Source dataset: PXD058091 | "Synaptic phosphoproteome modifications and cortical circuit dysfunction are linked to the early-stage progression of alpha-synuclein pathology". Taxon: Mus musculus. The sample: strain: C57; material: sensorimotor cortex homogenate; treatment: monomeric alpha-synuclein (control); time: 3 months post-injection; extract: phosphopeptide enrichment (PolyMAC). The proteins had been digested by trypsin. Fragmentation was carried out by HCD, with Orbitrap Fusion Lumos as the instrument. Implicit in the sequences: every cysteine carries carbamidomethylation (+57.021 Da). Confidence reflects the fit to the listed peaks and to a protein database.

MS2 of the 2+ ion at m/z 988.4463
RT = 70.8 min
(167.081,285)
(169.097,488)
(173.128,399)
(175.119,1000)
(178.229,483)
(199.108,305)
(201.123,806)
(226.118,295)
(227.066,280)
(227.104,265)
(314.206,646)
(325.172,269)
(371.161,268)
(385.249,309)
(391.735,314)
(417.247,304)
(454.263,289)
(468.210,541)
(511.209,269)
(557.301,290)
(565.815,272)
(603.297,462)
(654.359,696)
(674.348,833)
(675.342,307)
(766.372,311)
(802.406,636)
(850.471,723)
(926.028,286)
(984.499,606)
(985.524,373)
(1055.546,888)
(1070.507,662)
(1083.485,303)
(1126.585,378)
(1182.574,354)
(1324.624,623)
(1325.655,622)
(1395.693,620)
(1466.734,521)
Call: SLLAAES(ph)AAS(ph)LQGAELER (confidence 99%)
Chemical formula: C76H132N22O35P2
Cleavages seen: 7 of 17
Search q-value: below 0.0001
Protein match: Proton myo-inositol cotransporter (Slc2a13, Q3UHK1)
Neutral mass: 1974.878 Da
Stretches of unproven order: S1-L2, A5-L11, G13-E15, L16-E17
Marked peaks: 173.128 is a2, 175.119 is y1, 201.123 is b2, 314.206 is b3, 385.249 is b4, 417.247 is y3, 674.348 is y6, 802.406 is y7, 984.499 is y9-H3PO4, 1055.546 is y10-H3PO4, 1126.585 is y11-H3PO4